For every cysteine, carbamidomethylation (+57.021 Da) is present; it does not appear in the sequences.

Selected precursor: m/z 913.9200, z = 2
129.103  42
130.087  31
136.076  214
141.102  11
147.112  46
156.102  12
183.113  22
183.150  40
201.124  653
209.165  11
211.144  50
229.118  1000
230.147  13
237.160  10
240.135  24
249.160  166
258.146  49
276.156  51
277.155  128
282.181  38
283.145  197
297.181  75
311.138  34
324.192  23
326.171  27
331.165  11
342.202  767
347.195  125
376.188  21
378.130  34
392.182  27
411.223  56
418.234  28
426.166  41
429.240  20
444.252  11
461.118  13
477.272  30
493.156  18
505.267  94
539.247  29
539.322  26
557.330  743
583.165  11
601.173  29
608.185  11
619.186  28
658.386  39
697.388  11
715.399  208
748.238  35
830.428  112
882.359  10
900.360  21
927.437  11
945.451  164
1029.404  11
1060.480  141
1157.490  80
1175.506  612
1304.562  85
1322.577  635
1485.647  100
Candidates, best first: {"DILYFN[+0.9840]DDDGTPLAEK": "99%"}
Molecular formula: C81H119N17O31; Calculated monoisotopic mass: 1825.8258 Da; Error: -0.2 ppm; Explained intensity: 93%; Cleavages seen: 12 of 15; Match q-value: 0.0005; Order taken from the database: D1-I2, G10-T11, P12-L13
Assignments: 129.103 [y(1)-H2O] | 130.087 [y(1)-NH3] | 136.076 [Imm-Y] | 147.112 [y(1)] | 183.150 [int(PL-CO)] | 201.124 [a(2)] | 211.144 [int(PL)] | 229.118 [b(2)] | 249.160 [int(LY-CO)] | 258.146 [y(2)-H2O] | 276.156 [y(2)] | 277.155 [int(LY)] | 282.181 [int(PLA)] | 283.145 [int(YF-CO)] | 311.138 [int(YF)] | 324.192 [b(3)-H2O] | 342.202 [b(3)] | 347.195 [y(3)] | 378.130 [int(FN[+0.9840]D)] | 411.223 [int(PLAE)] | 426.166 [int(YFN[+0.9840])] | 461.118 [int(N[+0.9840]DDD)] | 477.272 [a(4)] | 493.156 [int(FN[+0.9840]DD)] | 505.267 [b(4)] | 539.247 [int(LYFN[+0.9840])] | 539.322 [y(5)-H2O] | 557.330 [y(5)] | 697.388 [y(7)-H2O] | 715.399 [y(7)] | 830.428 [y(8)] | 927.437 [y(9)-H2O] | 945.451 [y(9)] | 1060.480 [y(10)] | 1157.490 [y(11)-H2O] | 1175.506 [y(11)] | 1304.562 [y(12)-H2O] | 1322.577 [y(12)] | 1485.647 [y(13)]

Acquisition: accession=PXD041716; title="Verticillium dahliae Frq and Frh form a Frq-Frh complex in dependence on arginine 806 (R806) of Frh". Species: Verticillium dahliae JR2. Digestion enzyme: trypsin. Instrument used: Q Exactive HF. Charge deconvolution was applied to those fragments whose charge was readable.